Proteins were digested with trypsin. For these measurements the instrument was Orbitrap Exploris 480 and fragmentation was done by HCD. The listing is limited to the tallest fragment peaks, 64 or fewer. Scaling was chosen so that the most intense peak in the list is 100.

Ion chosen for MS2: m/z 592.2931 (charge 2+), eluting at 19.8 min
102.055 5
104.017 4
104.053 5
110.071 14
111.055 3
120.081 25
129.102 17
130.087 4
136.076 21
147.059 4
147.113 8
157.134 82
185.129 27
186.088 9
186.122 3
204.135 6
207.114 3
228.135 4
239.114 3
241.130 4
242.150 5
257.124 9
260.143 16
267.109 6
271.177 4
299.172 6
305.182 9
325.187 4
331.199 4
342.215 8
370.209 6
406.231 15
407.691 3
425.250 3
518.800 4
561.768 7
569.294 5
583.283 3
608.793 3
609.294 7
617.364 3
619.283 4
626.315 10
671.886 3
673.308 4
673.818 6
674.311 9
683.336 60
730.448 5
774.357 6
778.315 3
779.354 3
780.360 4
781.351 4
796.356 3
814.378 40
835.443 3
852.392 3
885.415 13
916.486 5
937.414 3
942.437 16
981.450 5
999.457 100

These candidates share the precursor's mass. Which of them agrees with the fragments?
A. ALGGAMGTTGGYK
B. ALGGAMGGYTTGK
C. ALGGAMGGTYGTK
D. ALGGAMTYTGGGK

Answer: B (ALGGAMGGYTTGK). Ion types: b and y; matched: 12 for A, 16 for B, 14 for C and 12 for D.

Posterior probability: 0.99
Marked peaks:
104.053	Imm-M
129.102	y1-H2O
130.087	y1-NH3
136.076	Imm-Y
147.113	y1
157.134	a2
185.129	b2
186.088	int. GGA
186.122	y2-H2O
204.135	y2
228.135	int. LGG
242.150	b3
271.177	a4
299.172	b4
305.182	y3
342.215	a5
370.209	b5
406.231	y4
407.691	y8(2+)
569.294	y5
583.283	parent-H2O(2+)
609.294	y6-NH3
626.315	y6
683.336	y7
814.378	y8
885.415	y9
942.437	y10
981.450	y11-H2O
999.457	y11